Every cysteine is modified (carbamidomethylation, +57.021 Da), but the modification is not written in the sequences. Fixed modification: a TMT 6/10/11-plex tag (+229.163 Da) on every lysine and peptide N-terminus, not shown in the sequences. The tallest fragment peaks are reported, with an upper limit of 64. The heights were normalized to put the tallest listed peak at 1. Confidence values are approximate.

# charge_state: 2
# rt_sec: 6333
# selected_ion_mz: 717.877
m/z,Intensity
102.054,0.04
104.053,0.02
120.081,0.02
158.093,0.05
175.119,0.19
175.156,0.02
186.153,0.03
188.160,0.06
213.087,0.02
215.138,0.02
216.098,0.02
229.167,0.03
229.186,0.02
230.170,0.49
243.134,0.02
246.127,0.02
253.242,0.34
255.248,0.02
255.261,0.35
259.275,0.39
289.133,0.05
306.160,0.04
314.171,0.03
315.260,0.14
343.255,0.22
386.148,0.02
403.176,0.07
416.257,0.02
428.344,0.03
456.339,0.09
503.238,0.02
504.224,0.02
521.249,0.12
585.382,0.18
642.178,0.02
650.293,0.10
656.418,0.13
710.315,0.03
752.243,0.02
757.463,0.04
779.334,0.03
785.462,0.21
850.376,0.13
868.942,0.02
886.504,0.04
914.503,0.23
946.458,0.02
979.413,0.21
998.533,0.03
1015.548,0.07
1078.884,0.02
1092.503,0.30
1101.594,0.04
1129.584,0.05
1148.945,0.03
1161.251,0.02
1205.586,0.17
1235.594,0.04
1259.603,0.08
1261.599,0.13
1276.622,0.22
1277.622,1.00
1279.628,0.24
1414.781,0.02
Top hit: LLEAEETNMR
Match confidence: 0.99
Not ruled out: none found
Calculated mass: 1433.7387 Da
Explained intensity: 47%
Measured neutral mass: 1433.739 Da
Residues the ladder does not order: none
Fragment ions:
  230.170 intact tag
  1092.503 y9
  914.503 b6
  343.255 b1
  785.462 b5
  979.413 y8
  175.119 y1
  585.382 b3
  315.260 a1
  656.418 b4
  850.376 y7
  521.249 y4
  650.293 y5
  456.339 b2
  403.176 y3-NH3
  1015.548 b7
  158.093 y1-NH3
  289.133 y2-NH3
  757.463 a5
  306.160 y2
  102.054 Imm-E
  886.504 a6
  428.344 a2
  314.171 internal LEA
  779.334 y6
  104.053 Imm-M
  503.238 y4-H2O
  504.224 y4-NH3

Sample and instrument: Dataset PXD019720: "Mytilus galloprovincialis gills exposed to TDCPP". The sample derives from Mytilus galloprovincialis. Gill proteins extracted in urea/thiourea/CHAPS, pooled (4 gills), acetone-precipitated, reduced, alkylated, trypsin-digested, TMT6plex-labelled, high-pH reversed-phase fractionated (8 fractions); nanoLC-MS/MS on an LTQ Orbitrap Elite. Sample conditions: run type: fraction series; material: gills; mixed conditions: control, solvent control (acetone) and TDCPP 10 µg/L at 7 and 28 days; extract: high pH reversed-phase peptide fraction; fraction: fraction 1. The peptides result from digestion with trypsin. These spectra were measured on LTQ Orbitrap Elite.